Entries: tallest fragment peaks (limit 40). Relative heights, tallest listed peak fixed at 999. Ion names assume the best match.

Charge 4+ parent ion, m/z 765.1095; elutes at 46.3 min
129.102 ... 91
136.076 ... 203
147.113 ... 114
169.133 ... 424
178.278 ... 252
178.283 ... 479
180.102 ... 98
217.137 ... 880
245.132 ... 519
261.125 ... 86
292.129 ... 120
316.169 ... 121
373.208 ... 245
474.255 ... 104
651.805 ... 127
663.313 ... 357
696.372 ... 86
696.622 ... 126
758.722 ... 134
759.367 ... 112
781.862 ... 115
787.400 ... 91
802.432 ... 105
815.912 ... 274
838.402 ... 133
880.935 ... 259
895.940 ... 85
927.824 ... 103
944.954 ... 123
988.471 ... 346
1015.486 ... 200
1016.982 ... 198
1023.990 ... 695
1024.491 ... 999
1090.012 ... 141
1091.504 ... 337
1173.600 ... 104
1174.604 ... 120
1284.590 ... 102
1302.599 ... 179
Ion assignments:
129.102	y1-H2O
136.076	Y immonium
147.113	y1
217.137	a2
245.132	b2
316.169	b3
651.805	b12++
663.313	y6
759.367	y7-NH3
781.862	b14++
838.402	b15++
1091.504	y10
1284.590	b12-H2O
1302.599	b12
Potential peptides:
* MLATAIHMM[Oxidation]QGTPYIYQGEELGM[Oxidation]TNPK - low, 50%
* MLATAIHM[Oxidation]MQGTPYIYQGEELGM[Oxidation]TNPK - low, 40%
From protein: Trehalose-6-phosphate hydrolase (treA, P39795); Residues: 350-376; Observed mass: 3056.409 Da

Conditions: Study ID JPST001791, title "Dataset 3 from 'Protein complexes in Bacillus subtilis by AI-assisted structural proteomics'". The analysed material came from Bacillus subtilis subsp. subtilis str. 168. The sample: strain: 168; material: cells, soluble proteome; treatment: in-cell crosslinking with DSSO; extract: crosslinked peptides enriched by cation exchange and size exclusion chromatography. Proteolysis was carried out with trypsin. The mass spectrometer was Orbitrap Fusion Lumos.